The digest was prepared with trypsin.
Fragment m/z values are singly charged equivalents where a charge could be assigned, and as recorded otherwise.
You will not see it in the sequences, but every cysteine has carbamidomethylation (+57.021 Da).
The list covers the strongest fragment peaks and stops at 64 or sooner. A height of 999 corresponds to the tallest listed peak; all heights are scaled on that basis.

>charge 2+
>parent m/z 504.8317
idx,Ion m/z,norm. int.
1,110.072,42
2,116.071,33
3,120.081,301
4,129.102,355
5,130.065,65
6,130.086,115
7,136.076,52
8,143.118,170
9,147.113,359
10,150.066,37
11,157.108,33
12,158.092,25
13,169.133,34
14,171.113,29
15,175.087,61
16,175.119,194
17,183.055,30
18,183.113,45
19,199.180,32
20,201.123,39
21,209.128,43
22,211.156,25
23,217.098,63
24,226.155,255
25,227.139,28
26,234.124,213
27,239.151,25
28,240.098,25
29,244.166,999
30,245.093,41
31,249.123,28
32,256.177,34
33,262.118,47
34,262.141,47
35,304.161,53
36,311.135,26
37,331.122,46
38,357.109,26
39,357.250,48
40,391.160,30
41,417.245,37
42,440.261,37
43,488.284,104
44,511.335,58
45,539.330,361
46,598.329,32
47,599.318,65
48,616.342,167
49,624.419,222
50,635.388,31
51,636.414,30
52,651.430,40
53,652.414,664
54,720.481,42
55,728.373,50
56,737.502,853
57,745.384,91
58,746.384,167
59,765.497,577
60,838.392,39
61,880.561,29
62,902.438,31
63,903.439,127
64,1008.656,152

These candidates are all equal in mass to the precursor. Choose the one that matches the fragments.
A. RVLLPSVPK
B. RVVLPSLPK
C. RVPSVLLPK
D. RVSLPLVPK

The answer is C.

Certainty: secure
Ion assignments: y2 (244.166), a7 (737.502), b6 (652.414), b7 (765.497), b5 (539.330), y1 (147.113), y1-H2O (129.102), y2-H2O (226.155), a6 (624.419), parent (1008.656), y1-NH3 (130.086), a5 (511.335), y3 (357.250), b4 (440.261), b2 (256.177), b6-NH3 (635.388), y2-NH3 (227.139), b2-NH3 (239.151)